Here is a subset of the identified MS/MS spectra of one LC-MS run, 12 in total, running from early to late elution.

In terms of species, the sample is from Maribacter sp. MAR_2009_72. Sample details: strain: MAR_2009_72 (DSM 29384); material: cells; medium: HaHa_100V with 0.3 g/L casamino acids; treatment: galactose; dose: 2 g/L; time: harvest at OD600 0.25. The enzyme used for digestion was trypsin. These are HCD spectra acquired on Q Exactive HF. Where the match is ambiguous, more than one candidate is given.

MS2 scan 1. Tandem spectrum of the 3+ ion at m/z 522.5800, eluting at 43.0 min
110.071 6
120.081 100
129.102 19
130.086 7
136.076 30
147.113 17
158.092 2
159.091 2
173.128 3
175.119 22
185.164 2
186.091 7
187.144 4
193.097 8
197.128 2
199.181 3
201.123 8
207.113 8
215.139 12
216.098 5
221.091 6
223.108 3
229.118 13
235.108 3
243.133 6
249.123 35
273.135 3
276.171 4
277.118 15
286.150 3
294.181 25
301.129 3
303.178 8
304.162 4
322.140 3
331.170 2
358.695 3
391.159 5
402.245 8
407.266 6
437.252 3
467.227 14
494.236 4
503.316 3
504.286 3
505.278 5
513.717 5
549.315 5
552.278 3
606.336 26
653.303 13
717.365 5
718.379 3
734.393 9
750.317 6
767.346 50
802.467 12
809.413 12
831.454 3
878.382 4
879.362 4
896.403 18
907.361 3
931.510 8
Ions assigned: 120.081 (immonium F) | 136.076 (immonium Y) | 158.092 (y1-NH3) | 175.119 (y1) | 193.097 (a2) | 221.091 (b2) | 286.150 (y2-NH3) | 303.178 (y2) | 304.162 (int. GFV) | 322.140 (int. GYT) | 402.245 (y3) | 549.315 (y4) | 606.336 (y5) | 717.365 (y6-NH3) | 734.393 (y6)
Interpretation: YGYTMSQQGFVQR picked at isotope +1 (confidence 99%)
Modifications: none

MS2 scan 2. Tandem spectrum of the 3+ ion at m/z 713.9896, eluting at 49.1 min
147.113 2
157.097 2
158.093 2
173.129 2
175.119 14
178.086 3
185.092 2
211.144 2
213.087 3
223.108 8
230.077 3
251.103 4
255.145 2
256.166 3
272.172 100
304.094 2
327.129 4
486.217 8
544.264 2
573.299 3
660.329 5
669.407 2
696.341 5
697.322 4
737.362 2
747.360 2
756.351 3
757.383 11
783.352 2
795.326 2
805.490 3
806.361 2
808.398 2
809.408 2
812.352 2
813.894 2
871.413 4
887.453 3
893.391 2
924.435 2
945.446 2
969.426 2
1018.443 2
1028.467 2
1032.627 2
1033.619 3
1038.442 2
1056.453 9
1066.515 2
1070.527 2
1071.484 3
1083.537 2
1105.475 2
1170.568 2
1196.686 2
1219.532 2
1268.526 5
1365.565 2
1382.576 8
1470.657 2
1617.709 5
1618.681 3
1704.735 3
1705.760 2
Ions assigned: 157.097 (int. SP-CO) | 158.093 (y1-NH3) | 175.119 (y1) | 185.092 (int. SP) | 213.087 (int. PD) | 223.108 (a2) | 230.077 (int. DN) | 251.103 (b2) | 255.145 (y2-NH3) | 272.172 (y2) | 327.129 (int. PDN) | 486.217 (int. PSSVD) | 544.264 (int. NRWS) | 573.299 (y5) | 660.329 (y6) | 757.383 (y7) | 969.426 (b7) | 1038.442 (b8-H2O) | 1056.453 (b8) | 1268.526 (b10) | 1382.576 (b11)
Interpretation: YSFDNRWSPDNPSSVDPR picked at isotope +1 (confidence 99%)
Modifications: none

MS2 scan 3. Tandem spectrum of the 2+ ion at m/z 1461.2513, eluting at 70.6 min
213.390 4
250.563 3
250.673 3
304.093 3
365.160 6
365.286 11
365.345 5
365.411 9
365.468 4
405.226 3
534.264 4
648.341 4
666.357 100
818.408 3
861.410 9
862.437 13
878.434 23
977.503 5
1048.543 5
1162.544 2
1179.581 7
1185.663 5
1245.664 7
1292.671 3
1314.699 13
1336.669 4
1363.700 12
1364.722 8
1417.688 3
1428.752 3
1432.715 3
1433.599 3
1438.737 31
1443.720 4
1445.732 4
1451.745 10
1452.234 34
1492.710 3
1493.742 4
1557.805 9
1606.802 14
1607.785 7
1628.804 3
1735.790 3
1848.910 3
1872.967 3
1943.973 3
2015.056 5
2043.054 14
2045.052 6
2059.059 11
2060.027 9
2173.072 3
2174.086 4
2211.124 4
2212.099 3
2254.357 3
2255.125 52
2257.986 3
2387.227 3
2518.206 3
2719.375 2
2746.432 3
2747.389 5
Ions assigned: 405.226 (b3) | 534.264 (b4) | 648.341 (y5-H2O) | 666.357 (y5) | 861.410 (y7-NH3) | 862.437 (b7) | 878.434 (y7) | 977.503 (y8) | 1048.543 (y9) | 1162.544 (y10-NH3) | 1179.581 (y10) | 1185.663 (b10) | 1292.671 (y11) | 1314.699 (b11) | 1336.669 (y23 2+) | 1363.700 (y12) | 1428.752 (b12) | 1451.745 (p-H2O 2+) | 1452.234 (p-NH3 2+) | 1557.805 (b13) | 1606.802 (y14) | 1628.804 (b14) | 1848.910 (y16) | 1872.967 (b16) | 1943.973 (b17) | 2015.056 (a18) | 2043.054 (b18) | 2059.059 (y18) | 2173.072 (y19) | 2174.086 (y19 isotope) | 2255.125 (b20) | 2387.227 (y21)
Interpretation: TFRETLNPILENEAIMAVPDQYSIR picked at isotope +1 (confidence 99%)
Modifications: none

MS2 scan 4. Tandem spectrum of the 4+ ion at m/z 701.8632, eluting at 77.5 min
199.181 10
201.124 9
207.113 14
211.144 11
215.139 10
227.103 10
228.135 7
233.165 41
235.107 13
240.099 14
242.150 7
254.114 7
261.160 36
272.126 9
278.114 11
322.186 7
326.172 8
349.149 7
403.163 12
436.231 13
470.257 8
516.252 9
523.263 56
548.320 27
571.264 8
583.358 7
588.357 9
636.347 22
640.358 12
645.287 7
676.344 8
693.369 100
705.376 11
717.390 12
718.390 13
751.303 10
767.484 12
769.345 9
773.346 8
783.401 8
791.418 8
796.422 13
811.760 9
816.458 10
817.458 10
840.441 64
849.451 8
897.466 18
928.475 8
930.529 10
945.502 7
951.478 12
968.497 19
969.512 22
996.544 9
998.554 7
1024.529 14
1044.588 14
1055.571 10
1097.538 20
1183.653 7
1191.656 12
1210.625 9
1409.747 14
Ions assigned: 201.124 (int. LS) | 207.113 (int. AY-CO) | 228.135 (int. VQ) | 235.107 (int. AY) | 242.150 (int. QL) | 254.114 (int. PSS-H2O) | 272.126 (int. PSS) | 278.114 (int. YN) | 322.186 (y2) | 349.149 (int. AYN) | 403.163 (int. PSSM) | 436.231 (y3) | 516.252 (int. PSSMI) | 523.263 (y4) | 583.358 (b5) | 636.347 (y5) | 676.344 (y6-NH3) | 693.369 (y6) | 767.484 (b7) | 840.441 (y7) | 951.478 (y8-NH3) | 968.497 (y8) | 1044.588 (b9) | 1097.538 (y9) | 1191.656 (b10) | 1210.625 (y10)
Interpretation: LKNVQLAYNFPSSMIEQFGLSNFR picked at isotope +1 (confidence 99%)
Modifications: none

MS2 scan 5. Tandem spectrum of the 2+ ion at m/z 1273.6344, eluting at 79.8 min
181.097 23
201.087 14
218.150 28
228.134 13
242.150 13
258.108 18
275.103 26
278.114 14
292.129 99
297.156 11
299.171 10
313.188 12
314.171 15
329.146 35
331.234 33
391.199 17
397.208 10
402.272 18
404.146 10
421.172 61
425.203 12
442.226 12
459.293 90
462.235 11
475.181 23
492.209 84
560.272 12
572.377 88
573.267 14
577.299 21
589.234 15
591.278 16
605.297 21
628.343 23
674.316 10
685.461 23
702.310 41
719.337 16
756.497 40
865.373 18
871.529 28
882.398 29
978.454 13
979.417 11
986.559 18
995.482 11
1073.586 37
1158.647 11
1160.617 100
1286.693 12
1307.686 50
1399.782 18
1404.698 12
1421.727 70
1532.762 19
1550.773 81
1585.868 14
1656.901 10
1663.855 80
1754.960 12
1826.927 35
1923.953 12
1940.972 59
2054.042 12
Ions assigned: 201.087 (int. EA) | 218.150 (y2) | 228.134 (int. IN) | 242.150 (int. LGA) | 258.108 (int. QE) | 275.103 (b2-NH3) | 278.114 (int. NY) | 292.129 (b2) | 299.171 (int. AIN) | 313.188 (int. GALA) | 314.171 (int. EAI) | 329.146 (int. QEA) | 331.234 (y3) | 391.199 (int. INY) | 402.272 (y4) | 404.146 (b3-NH3) | 421.172 (b3) | 459.293 (y5) | 462.235 (int. AINY) | 475.181 (b4-NH3) | 492.209 (b4) | 572.377 (y6) | 577.299 (a5) | 605.297 (b5) | 685.461 (y7) | 702.310 (b6-NH3) | 719.337 (b6) | 756.497 (y8) | 865.373 (b7-NH3) | 871.529 (y9) | 882.398 (b7) | 978.454 (b8-NH3) | 986.559 (y10) | 995.482 (b8) | 1073.586 (y11) | 1160.617 (y12) | 1307.686 (y13) | 1404.698 (y14-NH3) | 1421.727 (y14) | 1532.762 (y15-H2O) | 1550.773 (y15) | 1663.855 (y16) | 1826.927 (y17) | 1940.972 (y18) | 2054.042 (y19)
Interpretation: YQEAINYLENFSSDDAILGALAK picked at isotope +1 (confidence 99%)
Modifications: none

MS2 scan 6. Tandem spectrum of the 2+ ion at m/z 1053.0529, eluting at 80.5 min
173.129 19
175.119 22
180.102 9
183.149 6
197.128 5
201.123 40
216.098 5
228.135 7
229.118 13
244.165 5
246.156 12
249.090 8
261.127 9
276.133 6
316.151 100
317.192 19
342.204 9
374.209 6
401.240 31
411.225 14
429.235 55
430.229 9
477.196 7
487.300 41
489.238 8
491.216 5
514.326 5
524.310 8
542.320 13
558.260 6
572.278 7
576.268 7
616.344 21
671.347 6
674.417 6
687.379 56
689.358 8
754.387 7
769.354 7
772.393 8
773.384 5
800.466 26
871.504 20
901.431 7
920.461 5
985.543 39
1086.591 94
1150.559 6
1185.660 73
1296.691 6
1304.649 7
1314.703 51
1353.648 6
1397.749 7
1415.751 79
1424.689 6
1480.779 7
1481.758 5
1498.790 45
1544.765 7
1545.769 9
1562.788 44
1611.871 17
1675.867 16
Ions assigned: 173.129 (a2) | 175.119 (y1) | 201.123 (b2) | 216.098 (int. TN) | 229.118 (int. ID) | 246.156 (y2) | 249.090 (int. M[Oxidation]T) | 261.127 (int. IM[Oxidation]) | 316.151 (b3) | 317.192 (y3) | 342.204 (int. IDI) | 374.209 (int. IIM[Oxidation]) | 401.240 (a4) | 411.225 (b4-H2O) | 429.235 (b4) | 487.300 (y5) | 489.238 (int. DIIM[Oxidation]) | 491.216 (int. IM[Oxidation]TE) | 514.326 (a5) | 524.310 (b5-H2O) | 542.320 (b5) | 616.344 (y6) | 671.347 (b6-H2O) | 687.379 (y7) | 689.358 (b6) | 772.393 (b7-H2O) | 773.384 (y15-NH3 2+) | 800.466 (y8) | 871.504 (y9) | 901.431 (b8-H2O) | 985.543 (y10) | 1086.591 (y11) | 1185.660 (y12) | 1296.691 (y13-H2O) | 1304.649 (b12) | 1314.703 (y13) | 1397.749 (y14-H2O) | 1415.751 (y14) | 1498.790 (y15-CH4SO) | 1544.765 (y15-H2O) | 1545.769 (y15-NH3) | 1562.788 (y15) | 1611.871 (y16-CH4SO) | 1675.867 (y16)
Interpretation: SIDIIM[Oxidation]TEVTNAIAEGLAAR picked at isotope +1 (confidence 99%)
Modifications: oxidation on M6

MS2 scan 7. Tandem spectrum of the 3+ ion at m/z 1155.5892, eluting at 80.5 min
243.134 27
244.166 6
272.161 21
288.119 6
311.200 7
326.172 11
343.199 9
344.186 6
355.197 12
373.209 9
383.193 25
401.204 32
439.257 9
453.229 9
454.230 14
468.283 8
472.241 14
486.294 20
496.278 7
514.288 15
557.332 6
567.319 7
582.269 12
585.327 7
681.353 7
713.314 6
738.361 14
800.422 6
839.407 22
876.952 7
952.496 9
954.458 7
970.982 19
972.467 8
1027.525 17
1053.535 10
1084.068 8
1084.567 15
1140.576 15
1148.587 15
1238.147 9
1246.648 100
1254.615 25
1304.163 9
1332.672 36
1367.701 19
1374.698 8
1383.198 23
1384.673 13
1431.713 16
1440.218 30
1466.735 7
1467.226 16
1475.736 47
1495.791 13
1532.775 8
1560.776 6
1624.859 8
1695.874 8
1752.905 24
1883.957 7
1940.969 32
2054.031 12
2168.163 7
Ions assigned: 243.134 (b2) | 272.161 (int. TGI) | 288.119 (int. ETG) | 326.172 (b3-H2O) | 343.199 (int. TGIA) | 344.186 (b3) | 373.209 (a4) | 383.193 (b4-H2O) | 401.204 (b4) | 439.257 (int. PVEI) | 453.229 (y3) | 486.294 (a5) | 496.278 (b5-H2O) | 514.288 (b5) | 557.332 (a6) | 567.319 (b6-H2O) | 582.269 (y4) | 585.327 (b6) | 681.353 (b7-H2O) | 738.361 (y6) | 800.422 (b8) | 839.407 (y7) | 876.952 (y16 2+) | 952.496 (y8) | 954.458 (b10-H2O) | 970.982 (y18 2+) | 972.467 (b10) | 1027.525 (y19 2+) | 1053.535 (y9) | 1084.068 (y20 2+) | 1084.567 (y20 2+ isotope) | 1140.576 (y10) | 1148.587 (y21 2+) | 1238.147 (y23-NH3 2+) | 1246.648 (y23 2+) | 1254.615 (y11) | 1304.163 (y24 2+) | 1332.672 (y25 2+) | 1367.701 (y12) | 1374.698 (y26-NH3 2+) | 1383.198 (y26 2+) | 1431.713 (y27-NH3 2+) | 1440.218 (y27 2+) | 1466.735 (y28-H2O 2+) | 1467.226 (y28-NH3 2+) | 1475.736 (y28 2+) | 1495.791 (y13) | 1560.776 (y30 2+) | 1695.874 (y15) | 1752.905 (y16) | 1940.969 (y18) | 2054.031 (y19)
Interpretation: IETGIANTGDPVEIIGMGAEKLNSTITGVEMFR picked at isotope +1 (confidence 99%)
Modifications: none

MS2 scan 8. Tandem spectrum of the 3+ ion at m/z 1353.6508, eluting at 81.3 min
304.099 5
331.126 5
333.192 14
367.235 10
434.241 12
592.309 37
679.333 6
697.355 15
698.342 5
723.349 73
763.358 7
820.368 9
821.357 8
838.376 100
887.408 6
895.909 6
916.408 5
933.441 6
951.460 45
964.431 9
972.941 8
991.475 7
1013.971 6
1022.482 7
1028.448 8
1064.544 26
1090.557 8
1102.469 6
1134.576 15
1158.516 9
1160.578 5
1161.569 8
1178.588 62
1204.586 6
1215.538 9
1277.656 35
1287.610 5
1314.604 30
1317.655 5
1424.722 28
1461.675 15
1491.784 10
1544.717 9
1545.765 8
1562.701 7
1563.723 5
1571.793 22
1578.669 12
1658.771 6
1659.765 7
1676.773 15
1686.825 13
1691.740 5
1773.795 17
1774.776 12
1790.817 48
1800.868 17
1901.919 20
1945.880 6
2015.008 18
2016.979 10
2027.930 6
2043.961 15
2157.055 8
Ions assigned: 331.126 (int. TND) | 333.192 (y2) | 367.235 (int. PGVL) | 434.241 (y3) | 592.309 (y5) | 723.349 (y6) | 763.358 (b7) | 821.357 (y7-NH3) | 838.376 (y7) | 887.408 (b17-NH3 2+) | 895.909 (b17 2+) | 933.441 (y8-H2O) | 951.460 (y8) | 964.431 (b19-NH3 2+) | 972.941 (b19 2+) | 1013.971 (b20-NH3 2+) | 1022.482 (b20 2+) | 1064.544 (y9) | 1134.576 (y20 2+) | 1158.516 (b11) | 1160.578 (y10-H2O) | 1161.569 (y10-NH3) | 1178.588 (y10) | 1215.538 (b12) | 1277.656 (y11) | 1314.604 (b13) | 1424.722 (y12) | 1461.675 (b14) | 1544.717 (b15-H2O) | 1571.793 (y13) | 1658.771 (b16-H2O) | 1659.765 (b16-H2O isotope) | 1676.773 (b16) | 1686.825 (y14) | 1773.795 (b17-NH3) | 1790.817 (b17) | 1800.868 (y15) | 1901.919 (y16) | 2015.008 (y17) | 2043.961 (b20) | 2157.055 (b21)
Interpretation: VLGTNYDGSNHGVFTNNPGVLTNDFFVNLLDMGTTWK picked at isotope +1 (confidence 99%)
Modifications: none

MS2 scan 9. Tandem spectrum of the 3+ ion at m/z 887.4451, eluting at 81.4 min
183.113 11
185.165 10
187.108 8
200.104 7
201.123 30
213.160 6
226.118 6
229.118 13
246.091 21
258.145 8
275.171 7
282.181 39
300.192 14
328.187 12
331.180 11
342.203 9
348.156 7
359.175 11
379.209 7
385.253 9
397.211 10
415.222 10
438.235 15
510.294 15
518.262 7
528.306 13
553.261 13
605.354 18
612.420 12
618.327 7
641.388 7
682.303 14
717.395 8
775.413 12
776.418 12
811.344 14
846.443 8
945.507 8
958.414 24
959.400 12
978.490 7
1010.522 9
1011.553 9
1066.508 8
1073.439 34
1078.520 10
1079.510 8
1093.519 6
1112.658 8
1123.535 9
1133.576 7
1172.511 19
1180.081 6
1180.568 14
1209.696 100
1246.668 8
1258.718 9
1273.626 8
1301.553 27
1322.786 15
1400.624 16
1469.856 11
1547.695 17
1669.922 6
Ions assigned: 183.113 (b2-H2O) | 185.165 (int. VL-CO) | 187.108 (int. SV) | 201.123 (b2) | 213.160 (int. VL) | 229.118 (int. LD) | 258.145 (y2-NH3) | 275.171 (y2) | 282.181 (b3-H2O) | 300.192 (b3) | 328.187 (int. VLD) | 342.203 (int. LDI) | 415.222 (int. SVLD) | 438.235 (y3) | 510.294 (b5-H2O) | 528.306 (b5) | 553.261 (y4) | 641.388 (b6) | 682.303 (y5) | 811.344 (y6) | 958.414 (y7) | 1073.439 (y8) | 1123.535 (y18 2+) | 1172.511 (y9) | 1180.081 (y19 2+) | 1258.718 (b11) | 1301.553 (y10) | 1400.624 (y11) | 1547.695 (y12)
Interpretation: ISVLDILDNKFVEVDFEEDYQK picked at isotope +2 (confidence 85%); else ISVLDILDN[Deamidated]KFVEVDFEEDYQK picked at isotope +1 (confidence 15%)
Deamidation and a 13C precursor both add about 1 Da.
Modifications: none

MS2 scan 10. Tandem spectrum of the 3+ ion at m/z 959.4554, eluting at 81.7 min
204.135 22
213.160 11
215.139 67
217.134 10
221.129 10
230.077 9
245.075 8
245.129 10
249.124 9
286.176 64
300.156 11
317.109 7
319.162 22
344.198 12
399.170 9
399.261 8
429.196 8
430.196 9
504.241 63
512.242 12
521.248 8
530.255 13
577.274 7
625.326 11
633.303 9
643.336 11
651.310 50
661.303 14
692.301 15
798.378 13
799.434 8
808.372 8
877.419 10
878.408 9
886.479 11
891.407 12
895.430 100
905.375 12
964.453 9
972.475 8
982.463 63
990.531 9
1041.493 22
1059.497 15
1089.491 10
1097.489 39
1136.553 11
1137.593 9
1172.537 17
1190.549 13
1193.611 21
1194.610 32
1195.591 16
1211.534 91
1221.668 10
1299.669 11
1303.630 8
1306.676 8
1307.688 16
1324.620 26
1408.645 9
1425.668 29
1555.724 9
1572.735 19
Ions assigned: 204.135 (y2) | 215.139 (b2) | 217.134 (int. PF-CO) | 221.129 (int. FT-CO) | 230.077 (int. ND) | 245.075 (int. DE) | 245.129 (int. PF) | 249.124 (int. FT) | 286.176 (b3) | 300.156 (int. AID) | 317.109 (int. NDS) | 319.162 (y3) | 399.261 (b4) | 429.196 (int. AIDE) | 430.196 (y4-NH3) | 504.241 (y5) | 577.274 (int. PFFGQ) | 625.326 (b6-H2O) | 633.303 (y6-H2O) | 643.336 (b6) | 651.310 (y6) | 661.303 (int. PTMSML) | 692.301 (int. PFFGQD) | 798.378 (y7) | 877.419 (y8-H2O) | 878.408 (y8-NH3) | 895.430 (y8) | 964.453 (y9-H2O) | 972.475 (b9) | 982.463 (y9) | 1041.493 (b10-H2O) | 1059.497 (b10) | 1097.489 (y10) | 1172.537 (b11-H2O) | 1190.549 (b11) | 1211.534 (y11) | 1303.630 (b12) | 1324.620 (y12) | 1408.645 (y13-NH3) | 1425.668 (y13) | 1572.735 (y14)
Interpretation: TIAIDEPTMSMLFTINDSPFFGQDGK picked at isotope +1 (confidence 99%)
Modifications: none

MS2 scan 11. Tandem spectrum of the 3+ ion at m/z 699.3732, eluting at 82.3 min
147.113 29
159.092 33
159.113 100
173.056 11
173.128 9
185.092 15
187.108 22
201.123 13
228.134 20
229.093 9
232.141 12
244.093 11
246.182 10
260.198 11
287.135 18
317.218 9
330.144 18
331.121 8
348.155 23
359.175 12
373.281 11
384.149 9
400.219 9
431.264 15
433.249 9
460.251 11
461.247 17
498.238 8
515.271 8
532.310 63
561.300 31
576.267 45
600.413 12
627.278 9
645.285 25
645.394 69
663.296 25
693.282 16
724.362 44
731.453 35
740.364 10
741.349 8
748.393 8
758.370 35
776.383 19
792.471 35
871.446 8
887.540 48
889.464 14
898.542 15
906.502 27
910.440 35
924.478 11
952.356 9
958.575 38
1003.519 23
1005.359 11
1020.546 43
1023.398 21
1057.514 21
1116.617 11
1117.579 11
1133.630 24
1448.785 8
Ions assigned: 147.113 (y1) | 159.113 (y3 2+) | 187.108 (b2) | 246.182 (y2) | 287.135 (int. TNA) | 317.218 (y3) | 330.144 (int. PSY-H2O) | 348.155 (int. PSY) | 400.219 (int. ITNA) | 431.264 (y4) | 532.310 (y5) | 576.267 (int. PSYLD) | 645.394 (y6) | 663.296 (int. PSYLDS) | 792.471 (y7) | 906.502 (y8) | 1003.519 (y9-NH3) | 1020.546 (y9) | 1116.617 (y10-NH3) | 1133.630 (y10) | 1448.785 (y13)
Interpretation: SVPSYLDSILNNFITNAVK picked at isotope +1 (confidence 99%)
Modifications: none

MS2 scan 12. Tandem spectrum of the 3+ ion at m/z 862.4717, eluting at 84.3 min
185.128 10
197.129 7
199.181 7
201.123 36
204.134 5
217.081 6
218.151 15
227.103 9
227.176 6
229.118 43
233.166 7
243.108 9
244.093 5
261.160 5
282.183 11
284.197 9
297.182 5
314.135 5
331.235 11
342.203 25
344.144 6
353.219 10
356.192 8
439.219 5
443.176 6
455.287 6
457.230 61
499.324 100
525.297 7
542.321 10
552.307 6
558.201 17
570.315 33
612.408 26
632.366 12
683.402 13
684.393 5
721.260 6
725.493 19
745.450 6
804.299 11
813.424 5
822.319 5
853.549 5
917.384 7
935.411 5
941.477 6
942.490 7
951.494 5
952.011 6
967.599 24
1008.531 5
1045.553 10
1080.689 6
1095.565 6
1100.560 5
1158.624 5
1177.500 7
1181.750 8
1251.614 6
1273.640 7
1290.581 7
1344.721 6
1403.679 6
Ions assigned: 185.128 (int. AL) | 199.181 (int. LL-CO) | 201.123 (a2) | 217.081 (int. ES) | 218.151 (y2) | 227.103 (int. PE) | 227.176 (int. LL) | 229.118 (b2) | 243.108 (int. NQ) | 282.183 (int. IPA) | 314.135 (int. PES) | 331.235 (y3) | 342.203 (b3) | 353.219 (int. PALA) | 356.192 (int. INQ) | 439.219 (b4-H2O) | 443.176 (int. PESE) | 455.287 (int. LLDI) | 457.230 (b4) | 499.324 (y5) | 542.321 (a5) | 552.307 (b5-H2O) | 570.315 (b5) | 612.408 (y6) | 683.402 (b6) | 725.493 (y7) | 853.549 (y8) | 942.490 (y17-H2O 2+) | 951.494 (y17 2+) | 967.599 (y9) | 1080.689 (y10)
Interpretation: DLLDILPESEDYTINQLIPALAK picked at isotope +1 (confidence 90%)
Modifications: none